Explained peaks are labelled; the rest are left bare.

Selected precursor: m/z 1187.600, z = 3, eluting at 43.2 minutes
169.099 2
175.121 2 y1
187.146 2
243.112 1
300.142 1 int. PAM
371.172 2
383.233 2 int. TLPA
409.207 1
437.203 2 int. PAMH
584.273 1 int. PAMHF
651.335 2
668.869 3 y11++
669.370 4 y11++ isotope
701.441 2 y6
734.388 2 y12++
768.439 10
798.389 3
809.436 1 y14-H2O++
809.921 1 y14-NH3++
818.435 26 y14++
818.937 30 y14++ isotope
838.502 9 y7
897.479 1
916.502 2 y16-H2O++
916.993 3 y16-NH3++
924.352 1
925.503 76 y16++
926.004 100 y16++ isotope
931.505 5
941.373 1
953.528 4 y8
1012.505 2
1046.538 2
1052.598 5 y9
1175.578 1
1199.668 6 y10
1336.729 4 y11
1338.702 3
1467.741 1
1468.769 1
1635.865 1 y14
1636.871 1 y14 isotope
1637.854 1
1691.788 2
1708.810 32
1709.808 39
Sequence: (ac)-RSQAYIFYHNFNKTLPAMHFVDHSLQVVR, probability 90%
Formula: C164H242N46O42S | Explained intensity: 71% | Bonds covered: 10 of 28 | Protein's organism: Homo sapiens | Order taken from the database: R1-K13, T14-L15, P16-A17, S24-V28

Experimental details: Sample origin: Homo sapiens. Fragmented using HCD.